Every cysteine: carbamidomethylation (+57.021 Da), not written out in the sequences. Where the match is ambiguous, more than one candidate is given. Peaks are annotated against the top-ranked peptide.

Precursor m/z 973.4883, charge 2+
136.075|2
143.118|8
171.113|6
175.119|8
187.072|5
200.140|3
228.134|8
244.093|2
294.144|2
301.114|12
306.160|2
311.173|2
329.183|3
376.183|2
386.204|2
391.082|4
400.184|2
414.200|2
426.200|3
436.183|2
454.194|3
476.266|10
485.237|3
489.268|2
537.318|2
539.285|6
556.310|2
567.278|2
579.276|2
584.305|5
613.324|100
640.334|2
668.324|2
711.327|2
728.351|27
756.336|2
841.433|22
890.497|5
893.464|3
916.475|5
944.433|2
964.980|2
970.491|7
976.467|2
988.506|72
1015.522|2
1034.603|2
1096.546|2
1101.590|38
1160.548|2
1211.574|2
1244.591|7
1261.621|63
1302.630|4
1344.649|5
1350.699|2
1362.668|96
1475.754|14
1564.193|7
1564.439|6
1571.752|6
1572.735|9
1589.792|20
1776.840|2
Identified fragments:
175.119  y1 +R
306.160  y2 +M
476.266  y4 +GL
613.324  y5 +H
728.351  y6 +D
841.433  y7 +I
988.506  y8 +F
1101.590  y9 +I
1261.621  y10 +C
1362.668  y11 +T
1475.754  y12 +L
1589.792  y13 +N
171.113  b2 +AV
228.134  b3 +G
584.305  b6 +ENL
711.327  y6-NH3
970.491  y8-H2O
1244.591  y10-NH3
1344.649  y11-H2O
454.194  b5-NH3
567.278  b6-NH3
668.324  b7-NH3
143.118  a2
200.140  a3
556.310  a6
964.980  parent-NH3^2
187.072  internal-GE
244.093  internal-EN
301.114  internal-GEN
311.173  internal-NLT-H2O
329.183  internal-NLT
400.184  internal-VGEN
414.200  internal-GENL
489.268  internal-IFID
Proposed sequence: AVGENLTCIFIDHGLMR - very strong, 99%
Molecular formula: C84H136N24O25S2; Calculated mass: 1944.9550 Da; Bonds covered: 14 of 16; Measured neutral mass: 1944.962 Da

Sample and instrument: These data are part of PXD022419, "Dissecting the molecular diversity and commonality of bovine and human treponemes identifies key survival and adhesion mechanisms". enzyme=trypsin. Measured on Q Exactive.